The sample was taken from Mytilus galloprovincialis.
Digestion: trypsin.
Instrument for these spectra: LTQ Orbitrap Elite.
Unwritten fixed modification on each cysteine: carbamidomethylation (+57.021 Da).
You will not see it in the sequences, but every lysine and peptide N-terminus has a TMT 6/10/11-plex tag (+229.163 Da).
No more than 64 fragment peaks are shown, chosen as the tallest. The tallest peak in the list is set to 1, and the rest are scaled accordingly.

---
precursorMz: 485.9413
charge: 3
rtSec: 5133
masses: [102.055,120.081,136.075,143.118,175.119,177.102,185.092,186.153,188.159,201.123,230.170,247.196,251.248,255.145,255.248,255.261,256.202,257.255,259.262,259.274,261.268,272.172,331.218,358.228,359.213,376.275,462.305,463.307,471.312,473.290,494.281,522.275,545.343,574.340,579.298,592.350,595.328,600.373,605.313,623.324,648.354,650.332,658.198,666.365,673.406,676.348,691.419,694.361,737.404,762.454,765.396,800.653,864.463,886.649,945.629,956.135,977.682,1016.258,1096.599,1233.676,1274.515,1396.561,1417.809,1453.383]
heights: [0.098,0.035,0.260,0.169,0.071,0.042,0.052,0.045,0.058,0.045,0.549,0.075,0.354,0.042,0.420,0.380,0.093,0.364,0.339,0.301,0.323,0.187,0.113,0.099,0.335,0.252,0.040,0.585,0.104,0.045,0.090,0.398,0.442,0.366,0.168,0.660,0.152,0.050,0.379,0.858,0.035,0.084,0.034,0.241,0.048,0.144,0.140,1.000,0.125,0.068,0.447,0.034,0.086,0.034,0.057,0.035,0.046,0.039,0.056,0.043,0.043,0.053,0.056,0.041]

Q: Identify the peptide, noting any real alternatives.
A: EYTAAVESK
Probability correct: 99%

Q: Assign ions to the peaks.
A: 376.275: y1, 463.307: y2, 592.350: y3, 691.419: y4, 762.454: y5, 359.213: b1, 522.275: b2, 623.324: b3, 694.361: b4, 765.396: b5, 864.463: b6, 574.340: y3-18, 673.406: y4-18, 605.313: b3-18, 676.348: b4-18, 331.218: a1, 494.281: a2, 595.328: a3, 666.365: a4, 737.404: a5, 102.055: immonium E, 136.075: immonium Y, 230.170: cleaved tag

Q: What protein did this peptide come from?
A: Prohibitin (MGAL_10B003470, A0A8B6BJW5), residues 192 to 200.